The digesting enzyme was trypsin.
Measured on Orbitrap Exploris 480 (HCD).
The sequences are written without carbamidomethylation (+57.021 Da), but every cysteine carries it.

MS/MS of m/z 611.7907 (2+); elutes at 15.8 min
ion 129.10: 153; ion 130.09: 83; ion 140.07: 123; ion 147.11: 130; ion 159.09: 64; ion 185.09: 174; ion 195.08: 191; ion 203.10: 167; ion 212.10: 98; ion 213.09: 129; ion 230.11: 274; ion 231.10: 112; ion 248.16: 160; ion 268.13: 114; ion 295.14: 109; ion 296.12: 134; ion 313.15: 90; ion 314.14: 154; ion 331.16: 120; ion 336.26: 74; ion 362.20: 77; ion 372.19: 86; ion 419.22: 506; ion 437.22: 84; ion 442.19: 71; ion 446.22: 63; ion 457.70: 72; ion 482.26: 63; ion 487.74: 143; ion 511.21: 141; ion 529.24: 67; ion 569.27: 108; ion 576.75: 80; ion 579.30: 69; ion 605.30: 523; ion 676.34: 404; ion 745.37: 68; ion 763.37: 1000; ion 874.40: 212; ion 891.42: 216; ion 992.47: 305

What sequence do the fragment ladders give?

The precursor m/z of 611.7907 at charge 2+ translates to a neutral mass of 1221.567 Da.

The y-ion series, read from the C-terminus, with a start of 19.018 (water plus a proton):
y1 147.11: +128.09 = K
y2 248.16: +101.05 = T
y3 362.20: +114.04 = N
y4 419.22: +57.02 = G
y5 605.30: +186.08 = W
y6 676.34: +71.04 = A
y7 763.37: +87.03 = S
y8 891.42: +128.05 = Q
y9 992.47: +101.05 = T
End of the y ladder to MH+: 230.10 = a gap that may be E + T, or M + V (this step gives no order)

These singly charged ions give only part of the sequence: <gap 230.10>TQSAWGNTK.

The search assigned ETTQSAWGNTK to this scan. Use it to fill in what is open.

230.10: ET, 230.090 by calculation
The whole peptide comes to 1221.563 Da, against 1221.567 measured.

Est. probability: 99%
Fragment matches:
- 763.37: y7
- 605.30: y5
- 419.22: y4
- 676.34: y6
- 992.47: y9
- 230.11: TQ internal
- 891.42: y8
- 874.40: y8-NH3
- 203.10: a2
- 248.16: y2
- 314.14: b3-H2O
- 129.10: y1-H2O
- 487.74: y9-H2O(2+)
- 147.11: y1
- 213.09: b2-H2O
- 331.16: TTQ internal
- 231.10: b2
- 212.10: TQ-H2O internal
- 313.15: TTQ-H2O internal
- 437.22: y8-H2O(2+)
- 130.09: y1-NH3
- 362.20: y3
- 442.19: b4-H2O
- 745.37: y7-H2O
- 159.09: W immonium
- 446.22: y8(2+)